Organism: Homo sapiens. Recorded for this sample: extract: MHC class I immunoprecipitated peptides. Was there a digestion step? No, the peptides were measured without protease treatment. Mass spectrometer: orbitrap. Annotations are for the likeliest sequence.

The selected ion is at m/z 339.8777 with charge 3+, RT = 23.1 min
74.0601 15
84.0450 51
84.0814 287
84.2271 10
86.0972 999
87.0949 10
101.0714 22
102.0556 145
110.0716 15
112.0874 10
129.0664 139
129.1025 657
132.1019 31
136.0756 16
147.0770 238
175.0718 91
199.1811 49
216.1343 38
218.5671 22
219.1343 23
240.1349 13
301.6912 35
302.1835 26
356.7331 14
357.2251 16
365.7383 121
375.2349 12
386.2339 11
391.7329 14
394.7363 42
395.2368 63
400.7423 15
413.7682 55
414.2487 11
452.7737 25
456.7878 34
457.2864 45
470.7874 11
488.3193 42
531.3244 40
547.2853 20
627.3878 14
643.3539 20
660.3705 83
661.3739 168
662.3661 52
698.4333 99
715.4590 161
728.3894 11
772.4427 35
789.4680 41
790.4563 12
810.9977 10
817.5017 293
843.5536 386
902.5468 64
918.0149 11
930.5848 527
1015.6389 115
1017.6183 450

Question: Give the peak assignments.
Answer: 86.10 = L/I immonium | 930.58 = y8 | 1017.62 = precursor | 843.55 = y7 | 84.08 = K-NH3 immonium | 147.08 = a2 | 715.46 = y6 | 698.43 = y6-NH3 | 175.07 = b2 | 413.77 = y7-NH3++ | 457.29 = y8-NH3++ | 488.32 = y4 | 216.13 = internal SK | 456.79 = y8-H2O++ | 132.10 = y1 | 219.13 = y2 | 357.23 = y3-H2O | 391.73 = b7-NH3++ | 627.39 = y5-NH3 | 375.23 = y3 | 112.09 = R-NH3 immonium

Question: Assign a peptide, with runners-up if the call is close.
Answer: SSKARLRSL (0.99)

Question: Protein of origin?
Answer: Plectin (PLEC, Q15149), residues 744 to 752.